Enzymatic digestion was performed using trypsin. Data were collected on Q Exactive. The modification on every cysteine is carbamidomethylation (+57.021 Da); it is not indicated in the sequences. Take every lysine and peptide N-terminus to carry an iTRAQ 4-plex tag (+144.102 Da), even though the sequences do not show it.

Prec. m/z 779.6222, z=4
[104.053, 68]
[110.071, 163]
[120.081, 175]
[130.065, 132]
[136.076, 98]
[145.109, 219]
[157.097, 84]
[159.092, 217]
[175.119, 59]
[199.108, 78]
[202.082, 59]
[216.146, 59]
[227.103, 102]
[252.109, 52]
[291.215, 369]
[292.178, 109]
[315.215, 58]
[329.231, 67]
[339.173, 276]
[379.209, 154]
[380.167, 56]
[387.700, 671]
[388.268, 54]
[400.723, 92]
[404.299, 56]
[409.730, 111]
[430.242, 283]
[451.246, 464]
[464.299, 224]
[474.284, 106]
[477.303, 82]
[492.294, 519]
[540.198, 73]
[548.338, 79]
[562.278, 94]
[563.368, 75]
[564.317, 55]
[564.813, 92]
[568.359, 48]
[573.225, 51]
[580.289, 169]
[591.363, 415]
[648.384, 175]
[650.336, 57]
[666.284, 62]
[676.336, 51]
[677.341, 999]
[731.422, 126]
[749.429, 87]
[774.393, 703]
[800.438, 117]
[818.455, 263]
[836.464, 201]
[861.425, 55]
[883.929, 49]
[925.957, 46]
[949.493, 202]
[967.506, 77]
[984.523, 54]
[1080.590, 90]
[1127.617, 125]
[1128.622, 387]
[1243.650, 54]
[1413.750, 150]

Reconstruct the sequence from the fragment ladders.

The 4+ precursor ion, m/z 779.6222, has neutral mass 3114.460 Da.

y series | from C-terminus | start H2O + H+ (19.018):
y1 291.215: +272.197 = K(+144.10)
y2 451.246: +160.031 = C(+57.02)
y3 580.289: +129.043 = E
y4 677.341: +97.052 = P
y5 774.393: +97.052 = P
y6 861.425: +87.032 = S
The gap from the last y ion to the whole peptide (MH+) is 2254.04, which corresponds to a gap, not read here

b series (read from the N-terminus; start 1.007, a proton):
b1 292.178: +291.171 = F with the terminal +144.10
b2 379.209: +87.031 = S
b3 492.294: +113.085 = L/I
b4 591.363: +99.069 = V
b5 648.384: +57.021 = G
b6 749.429: +101.045 = T
b7 836.464: +87.035 = S
b8 967.506: +131.042 = M
b9 1080.590: +113.084 = L/I

Joining the ladders at b 1080.590 and y 861.425: 1174.46 = a gap, not read here

Result: FSLVGTSML<gap 1174.46>SPPECK, incomplete where a mass is shown. Each L may be isoleucine.

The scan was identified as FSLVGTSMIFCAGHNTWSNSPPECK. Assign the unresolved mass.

- FC[Carbamidomethyl]AGHNTWSN: calculated 1174.461, observed 1174.46
Calculated mass 3114.461 Da; observed 3114.460 Da.

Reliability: 99%
Fragment annotation: {"y1": 291.215, "y2": 451.246, "y3": 580.289, "y4": 677.341, "y4++": 339.173, "y5": 774.393, "y5++": 387.700, "y6": 861.425, "b1": 292.178, "b2": 379.209, "b3": 492.294, "b4": 591.363, "b5": 648.384, "b6": 749.429, "b7": 836.464, "b8": 967.506, "b9": 1080.590, "b15++": 883.929, "y3-H2O": 562.278, "b3-H2O": 474.284, "b6-H2O": 731.422, "b7-H2O": 818.455, "b8-H2O": 949.493, "a3": 464.299, "a4": 563.368, "int(VG)": 157.097, "int(PE-CO)": 199.108, "int(SN)": 202.082, "int(PE)": 227.103, "int(HN)": 252.109, "int(AGHN)": 380.167, "immonium M": 104.053, "immonium H": 110.071, "immonium F": 120.081, "immonium W": 159.092, "cleaved tag": 145.109}